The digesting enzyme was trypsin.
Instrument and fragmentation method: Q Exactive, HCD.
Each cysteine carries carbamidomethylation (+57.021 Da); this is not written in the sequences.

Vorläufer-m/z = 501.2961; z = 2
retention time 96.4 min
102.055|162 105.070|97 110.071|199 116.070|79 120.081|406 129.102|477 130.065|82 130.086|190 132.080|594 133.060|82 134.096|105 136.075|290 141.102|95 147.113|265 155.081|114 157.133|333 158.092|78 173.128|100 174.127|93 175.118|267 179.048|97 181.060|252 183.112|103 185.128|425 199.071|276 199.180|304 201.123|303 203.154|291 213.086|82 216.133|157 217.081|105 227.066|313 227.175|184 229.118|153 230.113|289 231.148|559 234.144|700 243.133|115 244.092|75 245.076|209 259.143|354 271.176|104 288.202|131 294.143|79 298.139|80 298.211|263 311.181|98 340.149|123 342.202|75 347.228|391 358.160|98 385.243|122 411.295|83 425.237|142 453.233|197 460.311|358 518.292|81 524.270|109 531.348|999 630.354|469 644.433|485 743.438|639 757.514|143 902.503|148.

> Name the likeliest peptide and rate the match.
EDLLALLSK
How sure: 99%

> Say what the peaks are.
102.055 is a1; 129.102 is y1-H2O; 130.086 is y1-NH3; 147.113 is y1; 216.133 is y2-H2O; 217.081 is a2; 227.066 is b2-H2O; 234.144 is y2; 245.076 is b2; 298.211 is internal LLA; 340.149 is b3-H2O; 342.202 is internal DLL; 347.228 is y3; 358.160 is b3; 385.243 is internal ALLS; 411.295 is internal LLAL; 453.233 is b4-H2O; 460.311 is y4; 524.270 is b5-H2O; 531.348 is y5; 644.433 is y6; 757.514 is y7